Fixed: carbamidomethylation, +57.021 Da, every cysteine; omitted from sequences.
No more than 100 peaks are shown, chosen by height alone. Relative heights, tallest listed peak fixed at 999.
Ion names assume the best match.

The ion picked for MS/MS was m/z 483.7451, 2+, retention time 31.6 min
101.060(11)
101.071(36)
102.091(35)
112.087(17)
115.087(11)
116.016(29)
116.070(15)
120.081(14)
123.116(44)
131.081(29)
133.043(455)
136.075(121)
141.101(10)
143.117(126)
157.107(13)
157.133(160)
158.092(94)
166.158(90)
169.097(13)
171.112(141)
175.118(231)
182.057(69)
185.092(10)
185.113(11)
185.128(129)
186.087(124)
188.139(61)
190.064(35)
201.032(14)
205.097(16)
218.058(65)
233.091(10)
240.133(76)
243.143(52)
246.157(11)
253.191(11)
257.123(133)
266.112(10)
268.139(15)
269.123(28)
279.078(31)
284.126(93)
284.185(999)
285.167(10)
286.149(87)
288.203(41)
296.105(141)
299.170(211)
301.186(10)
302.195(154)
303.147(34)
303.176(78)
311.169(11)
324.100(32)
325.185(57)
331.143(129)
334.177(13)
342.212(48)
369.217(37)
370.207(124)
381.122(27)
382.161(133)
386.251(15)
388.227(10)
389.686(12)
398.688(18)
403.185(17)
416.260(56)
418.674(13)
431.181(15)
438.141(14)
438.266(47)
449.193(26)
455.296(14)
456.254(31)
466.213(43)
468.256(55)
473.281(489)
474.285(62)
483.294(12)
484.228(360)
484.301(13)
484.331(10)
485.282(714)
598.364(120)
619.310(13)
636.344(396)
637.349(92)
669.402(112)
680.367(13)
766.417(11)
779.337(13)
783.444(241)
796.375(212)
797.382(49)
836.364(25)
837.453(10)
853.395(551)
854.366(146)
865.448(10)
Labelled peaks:
y(1)	175.118
y(2)	303.176
y(3)	416.260
y(4)	473.281
y(5)	636.344
y(6)	796.375
y(6)++	398.688
y(7)	853.395
b(2)	171.112
b(3)	331.143
y(1)-H2O	157.107
y(1)-NH3	158.092
y(2)-H2O	285.167
y(2)-NH3	286.149
y(4)-NH3	456.254
y(7)-NH3	836.364
a(2)	143.117
a(3)	303.147
internal YGI	334.177
internal GCY	381.122
internal GCYG	438.141
imm Q	101.071
imm R-NH3	112.087
imm C(cam)	133.043
imm Y	136.075
y(4) iso1	474.285
y(5) iso1	637.349
y(6) iso1	797.382
Ranked matches:
#1 LGCYGIQR [0.99]
Modified residues: only the fixed ones
Formula: C41H67N13O12S
Calculated mass: 965.4753 Da
Bonds covered: 7 of 7
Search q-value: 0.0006
Precursor neutral mass: 965.476 Da
Order not shown by the fragments: none
Looks chimeric with: IANALPAAAR (2+), giving b(2) 185.128, y(2) 246.157, b(3) 299.170, b(4) 370.207, y(4) 388.227, b(5) 483.294, y(5) 485.282, y(6) 598.364, y(7) 669.402, y(8) 783.444

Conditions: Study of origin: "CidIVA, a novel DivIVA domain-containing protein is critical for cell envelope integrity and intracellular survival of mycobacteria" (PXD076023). Recorded for this sample: organism: Mycobacterium smegmatis; material: cell lysate immunoprecipitate; treatment: anti-FLAG pull-down; time: 12 h growth. Digestion protease: trypsin. Instrument and fragmentation method: orbitrap, HCD.